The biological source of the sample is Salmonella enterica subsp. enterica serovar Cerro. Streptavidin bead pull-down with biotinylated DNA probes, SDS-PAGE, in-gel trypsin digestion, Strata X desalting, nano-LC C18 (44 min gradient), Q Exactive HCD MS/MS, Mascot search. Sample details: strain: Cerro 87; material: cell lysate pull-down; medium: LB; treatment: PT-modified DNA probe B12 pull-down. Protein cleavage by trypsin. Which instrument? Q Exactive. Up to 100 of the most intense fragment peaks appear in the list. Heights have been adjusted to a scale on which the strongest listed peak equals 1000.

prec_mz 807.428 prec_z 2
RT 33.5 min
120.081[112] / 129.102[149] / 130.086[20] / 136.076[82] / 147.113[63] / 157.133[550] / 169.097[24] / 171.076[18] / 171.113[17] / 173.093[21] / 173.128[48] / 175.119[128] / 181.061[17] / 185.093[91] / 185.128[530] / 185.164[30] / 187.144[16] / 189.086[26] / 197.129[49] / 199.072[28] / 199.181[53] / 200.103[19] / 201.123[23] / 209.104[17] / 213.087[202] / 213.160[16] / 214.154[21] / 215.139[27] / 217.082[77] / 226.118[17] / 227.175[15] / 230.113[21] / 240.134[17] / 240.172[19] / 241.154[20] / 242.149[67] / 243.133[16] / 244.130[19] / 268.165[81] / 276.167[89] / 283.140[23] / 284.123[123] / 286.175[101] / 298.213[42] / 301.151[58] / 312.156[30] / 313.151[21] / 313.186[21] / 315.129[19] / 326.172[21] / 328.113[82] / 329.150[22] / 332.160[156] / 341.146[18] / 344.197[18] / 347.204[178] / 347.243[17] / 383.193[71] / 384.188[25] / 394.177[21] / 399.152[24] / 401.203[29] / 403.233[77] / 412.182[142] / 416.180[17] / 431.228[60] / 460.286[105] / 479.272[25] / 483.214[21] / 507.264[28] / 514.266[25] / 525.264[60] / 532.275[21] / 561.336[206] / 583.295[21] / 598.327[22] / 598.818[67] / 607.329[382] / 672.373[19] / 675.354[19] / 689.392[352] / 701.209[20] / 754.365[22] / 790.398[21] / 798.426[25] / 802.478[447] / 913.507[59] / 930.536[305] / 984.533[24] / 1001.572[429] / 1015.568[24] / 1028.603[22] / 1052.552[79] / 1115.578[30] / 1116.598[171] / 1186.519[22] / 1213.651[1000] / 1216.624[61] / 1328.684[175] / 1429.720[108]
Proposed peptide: ALTDPDAQLQTLATR - confident
Mods: none | Chemical formula: C68H116N20O25 | Calculated monoisotopic mass: 1612.8420 Da | Matched intensity: 78% | Bond coverage: 13 of 14 | Measured neutral mass: 1612.841 Da | Order not shown by the fragments: A1-L2
Fragment ions: [(157.133, "a2"), (173.093, "AT internal"), (175.119, "y1"), (185.093, "DP-CO internal"), (185.128, "b2"), (187.144, "LT-CO internal"), (189.086, "TD-CO internal"), (197.129, "LT-H2O internal"), (199.072, "TD-H2O internal"), (200.103, "AQ internal"), (213.087, "DP internal"), (214.154, "QL-CO internal"), (215.139, "LT internal"), (217.082, "TD internal"), (230.113, "QT internal"), (242.149, "QL internal"), (268.165, "b3-H2O"), (276.167, "y2"), (284.123, "PDA internal"), (286.175, "b3"), (313.186, "AQL internal"), (315.129, "DAQ internal"), (328.113, "DPD internal"), (347.204, "y3"), (383.193, "b4-H2O"), (399.152, "DPDA internal"), (401.203, "b4"), (412.182, "PDAQ internal"), (460.286, "y4"), (525.264, "PDAQL internal"), (561.336, "y5"), (598.327, "y11-H2O++"), (598.818, "y11-NH3++"), (607.329, "y11++"), (672.373, "y6-NH3"), (689.392, "y6"), (798.426, "p-H2O++"), (802.478, "y7"), (913.507, "y8-NH3"), (930.536, "y8"), (1001.572, "y9"), (1116.598, "y10"), (1213.651, "y11"), (1328.684, "y12"), (1429.720, "y13")]